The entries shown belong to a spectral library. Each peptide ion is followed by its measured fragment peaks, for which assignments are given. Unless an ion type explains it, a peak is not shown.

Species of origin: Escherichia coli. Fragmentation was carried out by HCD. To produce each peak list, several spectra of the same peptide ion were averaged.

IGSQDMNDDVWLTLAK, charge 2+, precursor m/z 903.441
432.281 / 999 "y4", 731.445 / 676 "y6", 218.150 / 651 "y2", 1174.613 / 546 "y10"
171.113 / 472 "b2", 545.367 / 461 "y5", 1420.674 / 420 "y12", 331.232 / 410 "y3"
1060.569 / 384 "y9", 331.124 / 378 "internal-SQD", 1305.654 / 366 "y11", 129.102 / 360 "y1-H2O"
147.113 / 359 "y1", 216.098 / 318 "internal-SQ", 388.145 / 258 "internal-GSQD", 159.092 / 255 "W immonium"
244.093 / 244 "internal-QD", 130.087 / 225 "y1-NH3", 945.537 / 218 "y8", 830.515 / 198 "y7"
501.232 / 167 "b5", 483.220 / 158 "b5-H2O", 255.110 / 137 "internal-GSQ-H2O", 198.088 / 134 "internal-SQ-H2O"
145.061 / 132 "internal-GS", 273.120 / 123 "internal-GSQ", 368.194 / 122 "b4-H2O", 201.123 / 115 "y2-NH3"
313.113 / 103 "internal-SQD-H2O"
Est. probability: 99%